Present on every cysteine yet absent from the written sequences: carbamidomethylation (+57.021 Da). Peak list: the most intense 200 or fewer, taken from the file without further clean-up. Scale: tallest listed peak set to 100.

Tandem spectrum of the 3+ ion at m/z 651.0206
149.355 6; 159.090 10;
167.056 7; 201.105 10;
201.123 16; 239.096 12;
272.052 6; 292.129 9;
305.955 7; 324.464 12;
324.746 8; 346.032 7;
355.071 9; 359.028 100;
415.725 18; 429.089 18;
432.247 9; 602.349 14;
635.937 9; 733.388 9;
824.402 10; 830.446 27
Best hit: VVSQHSWLLAPMAVN[+0.9840]AVK
Conf.: good, 85%
Lower-ranked matches: none of these - speculative, 15%
Modifications: deamidation on N15
Elemental formula: C89H143N23O24S
Theoretical neutral mass: 1950.0397 Da
Precursor error: +0.1 ppm
Intensity explained: 29%
Neutral mass: 1950.040 Da
Ions assigned:
mz,ion
159.090,W immonium
415.725,y8++
432.247,y4
602.349,y6
733.388,y7
824.402,b7
830.446,y8

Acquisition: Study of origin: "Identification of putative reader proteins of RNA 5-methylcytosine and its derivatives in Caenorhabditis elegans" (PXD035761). The sample was prepared from Caenorhabditis elegans. Experimental condition: material: whole worm lysate, RNA bait pulldown; time: gravid adult; medium: NGM plates with E. coli HB101. Proteins were cut into peptides with trypsin. Mass spectrometer used: Q Exactive. These are deconvoluted peaks, so an ion of higher charge, the precursor included, can appear at its 1+ m/z.